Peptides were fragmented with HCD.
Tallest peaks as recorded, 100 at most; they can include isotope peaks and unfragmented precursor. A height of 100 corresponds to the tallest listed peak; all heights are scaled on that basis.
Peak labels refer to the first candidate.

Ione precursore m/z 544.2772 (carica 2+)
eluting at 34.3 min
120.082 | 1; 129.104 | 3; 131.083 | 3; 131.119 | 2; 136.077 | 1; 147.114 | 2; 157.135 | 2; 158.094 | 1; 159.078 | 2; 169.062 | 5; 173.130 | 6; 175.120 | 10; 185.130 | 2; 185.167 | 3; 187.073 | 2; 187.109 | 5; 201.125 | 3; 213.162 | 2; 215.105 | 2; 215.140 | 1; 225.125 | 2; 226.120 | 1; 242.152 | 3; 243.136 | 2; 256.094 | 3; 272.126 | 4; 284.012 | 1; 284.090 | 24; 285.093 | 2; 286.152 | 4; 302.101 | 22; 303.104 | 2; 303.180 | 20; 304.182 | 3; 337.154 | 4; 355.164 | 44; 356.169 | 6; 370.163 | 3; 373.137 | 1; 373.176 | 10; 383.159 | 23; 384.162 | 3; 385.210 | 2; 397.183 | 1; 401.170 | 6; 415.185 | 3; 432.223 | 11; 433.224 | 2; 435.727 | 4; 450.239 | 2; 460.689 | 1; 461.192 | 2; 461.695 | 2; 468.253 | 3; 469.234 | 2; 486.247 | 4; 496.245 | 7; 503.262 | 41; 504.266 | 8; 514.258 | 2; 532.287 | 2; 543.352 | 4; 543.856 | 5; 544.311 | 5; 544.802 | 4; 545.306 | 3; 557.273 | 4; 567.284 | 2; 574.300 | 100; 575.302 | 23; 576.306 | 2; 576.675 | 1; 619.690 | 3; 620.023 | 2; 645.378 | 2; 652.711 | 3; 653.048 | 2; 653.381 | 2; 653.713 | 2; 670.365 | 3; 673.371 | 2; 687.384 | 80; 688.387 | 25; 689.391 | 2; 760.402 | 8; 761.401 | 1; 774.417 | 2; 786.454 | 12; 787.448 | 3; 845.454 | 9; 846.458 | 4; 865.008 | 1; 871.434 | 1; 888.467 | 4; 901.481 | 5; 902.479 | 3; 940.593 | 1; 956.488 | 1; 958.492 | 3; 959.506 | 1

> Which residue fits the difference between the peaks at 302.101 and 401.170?
Here the gap is 99.069, a match for valine (V) with its residue mass of 99.068.

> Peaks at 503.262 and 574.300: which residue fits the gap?
The peaks are 71.038 apart, matching alanine (A) with residue mass 71.037.

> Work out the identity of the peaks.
{"175.120": "y1", "303.180": "y2", "432.223": "y3", "503.262": "y4", "574.300": "y5", "687.384": "y6", "786.454": "y7", "901.481": "y8", "187.073": "b2", "302.101": "b3", "401.170": "b4", "514.258": "b5", "158.094": "y1-NH3", "286.152": "y2-NH3", "557.273": "y5-NH3", "169.062": "b2-H2O", "284.090": "b3-H2O", "383.159": "b4-H2O", "496.245": "b5-H2O", "567.284": "b6-H2O", "159.078": "a2", "373.176": "a4", "157.135": "internal-LA-CO", "185.130": "internal-LA", "185.167": "internal-VL-CO", "187.109": "internal-DV-CO", "213.162": "internal-VL", "215.105": "internal-DV", "272.126": "internal-GDV", "385.210": "internal-GDVL", "285.093": "b3-H2O iso1", "303.104": "b3 iso1", "304.182": "y2 iso1", "384.162": "b4-H2O iso1", "433.224": "y3 iso1", "504.266": "y4 iso1", "575.302": "y5 iso1", "576.306": "y5 iso2", "688.387": "y6 iso1", "689.391": "y6 iso2", "902.479": "y8 iso1"}

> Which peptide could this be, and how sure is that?
EGDVLAAEQR, probability 99%

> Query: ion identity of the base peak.
The ion y5 accounts for m/z 574.300: the last 5 residues (AAEQR), charge 1+.